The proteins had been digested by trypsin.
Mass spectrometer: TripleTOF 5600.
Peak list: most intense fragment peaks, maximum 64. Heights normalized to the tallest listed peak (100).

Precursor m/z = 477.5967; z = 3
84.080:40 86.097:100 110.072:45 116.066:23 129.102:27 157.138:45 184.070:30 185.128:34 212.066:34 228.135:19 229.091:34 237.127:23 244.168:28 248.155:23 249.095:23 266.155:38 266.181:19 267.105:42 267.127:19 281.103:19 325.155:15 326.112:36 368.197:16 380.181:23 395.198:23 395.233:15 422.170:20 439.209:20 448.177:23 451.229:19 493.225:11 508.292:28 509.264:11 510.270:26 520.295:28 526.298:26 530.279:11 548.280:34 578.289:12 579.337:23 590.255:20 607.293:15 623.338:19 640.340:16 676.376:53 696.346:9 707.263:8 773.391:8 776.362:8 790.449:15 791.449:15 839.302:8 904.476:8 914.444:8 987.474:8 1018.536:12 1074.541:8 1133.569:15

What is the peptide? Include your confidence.
IAINNNPAIEHKP
Match probability: 99%

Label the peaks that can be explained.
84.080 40 Imm-K-NH3
86.097 100 Imm-L/I
110.072 45 Imm-H
116.066 23 none
129.102 27 none
157.138 45 none
184.070 30 none
185.128 34 b2
212.066 34 none
228.135 19 none
229.091 34 none
237.127 23 none
244.168 28 y2
248.155 23 none
249.095 23 none
266.155 38 none
266.181 19 none
267.105 42 none
267.127 19 none
281.103 19 none
325.155 15 none
326.112 36 none
368.197 16 none
380.181 23 none
395.198 23 none
395.233 15 none
422.170 20 none
439.209 20 none
448.177 23 none
451.229 19 AIEH internal
493.225 11 none
508.292 28 b5-H2O
509.264 11 none
510.270 26 y4
520.295 28 none
526.298 26 b5
530.279 11 none
548.280 34 PAIEH internal
578.289 12 none
579.337 23 none
590.255 20 none
607.293 15 none
623.338 19 none
640.340 16 b6
676.376 53 y6-H2O
696.346 9 none
707.263 8 none
773.391 8 none
776.362 8 none
790.449 15 none
791.449 15 none
839.302 8 none
904.476 8 none
914.444 8 none
987.474 8 none
1018.536 12 none
1074.541 8 none
1133.569 15 y10

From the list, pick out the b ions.
b2, b5 and b6.

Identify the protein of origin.
Hsp20 family protein (FME62_10195, A0A9Q7DCB0), residues 144 to 156.

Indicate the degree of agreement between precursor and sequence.
Computed m/z 477.5965, giving +0.4 ppm error.

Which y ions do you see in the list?
y2, y4 and y10.